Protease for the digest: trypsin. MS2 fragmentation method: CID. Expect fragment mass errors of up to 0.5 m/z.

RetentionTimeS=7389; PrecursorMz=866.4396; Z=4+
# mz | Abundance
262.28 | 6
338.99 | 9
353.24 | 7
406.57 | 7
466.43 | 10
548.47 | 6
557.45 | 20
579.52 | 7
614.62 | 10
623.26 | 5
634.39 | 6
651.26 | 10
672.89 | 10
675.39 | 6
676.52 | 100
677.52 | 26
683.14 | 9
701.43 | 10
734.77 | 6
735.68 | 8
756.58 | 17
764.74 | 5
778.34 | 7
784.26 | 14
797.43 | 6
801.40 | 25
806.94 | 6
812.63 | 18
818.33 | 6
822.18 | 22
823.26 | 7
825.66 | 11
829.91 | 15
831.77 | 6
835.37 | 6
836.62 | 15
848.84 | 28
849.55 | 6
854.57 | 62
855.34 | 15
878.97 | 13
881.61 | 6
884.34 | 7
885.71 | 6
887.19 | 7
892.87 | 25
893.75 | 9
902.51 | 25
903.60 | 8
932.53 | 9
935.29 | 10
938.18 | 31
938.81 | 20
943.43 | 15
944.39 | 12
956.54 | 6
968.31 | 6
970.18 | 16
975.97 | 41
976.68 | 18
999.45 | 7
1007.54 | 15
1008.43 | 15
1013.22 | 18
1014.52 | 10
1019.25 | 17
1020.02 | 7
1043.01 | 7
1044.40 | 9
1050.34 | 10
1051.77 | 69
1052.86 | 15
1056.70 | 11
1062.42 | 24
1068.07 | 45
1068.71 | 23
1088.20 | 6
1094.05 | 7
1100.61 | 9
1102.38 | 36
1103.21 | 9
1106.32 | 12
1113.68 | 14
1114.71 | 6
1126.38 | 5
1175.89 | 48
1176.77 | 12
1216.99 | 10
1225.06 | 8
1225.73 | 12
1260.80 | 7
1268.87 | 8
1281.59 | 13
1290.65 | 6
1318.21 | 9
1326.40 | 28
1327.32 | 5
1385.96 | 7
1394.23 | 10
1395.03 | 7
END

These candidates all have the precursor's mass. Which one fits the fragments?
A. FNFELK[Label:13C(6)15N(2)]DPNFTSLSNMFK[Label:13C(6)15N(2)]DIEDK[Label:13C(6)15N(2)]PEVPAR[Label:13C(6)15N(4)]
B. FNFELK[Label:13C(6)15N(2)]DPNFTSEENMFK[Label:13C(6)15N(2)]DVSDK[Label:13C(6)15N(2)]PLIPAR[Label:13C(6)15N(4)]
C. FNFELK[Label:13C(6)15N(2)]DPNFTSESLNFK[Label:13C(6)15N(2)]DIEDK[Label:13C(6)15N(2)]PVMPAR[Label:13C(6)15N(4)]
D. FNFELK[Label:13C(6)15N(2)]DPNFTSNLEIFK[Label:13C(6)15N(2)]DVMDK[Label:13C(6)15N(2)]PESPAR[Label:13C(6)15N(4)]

Option B, FNFELK[Label:13C(6)15N(2)]DPNFTSEENMFK[Label:13C(6)15N(2)]DVSDK[Label:13C(6)15N(2)]PLIPAR[Label:13C(6)15N(4)]. The number of matched b and y ions is 27 for A, 44 for B, 29 for C and 29 for D.

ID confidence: 0.99
Fragment ions: 676.52 = y6+, 1051.77 = y18++, 1175.89 = y20++ or b19++, 1068.07 = y27+++, 975.97 = y25+++, 1102.38 = y19++, 938.18 = y24+++, 1326.40 = b22++, 677.52 = y6+ isotope, 902.51 = b7+, 822.18 = y14++, 557.45 = b9++ or y10++, 812.63 = y7+, 976.68 = b16++, 756.58 = y13++, 1019.25 = y26+++, 943.43 = y16++, 1113.68 = y10+ or b9+, 784.26 = b19+++ or y20+++, 878.97 = y15++, 1281.59 = y22++, 1394.23 = b23++, 651.26 = b5+, 1050.34 = b17++, 466.43 = y4+, 1014.52 = y9+, 683.14 = y12++, 338.99 = y6++, 1268.87 = b21++, 903.60 = b7+ isotope, 1225.06 = b20++, 353.24 = y3+, 1260.80 = b10+, 579.52 = y5+, 634.39 = b5-NH3+, 262.28 = b2+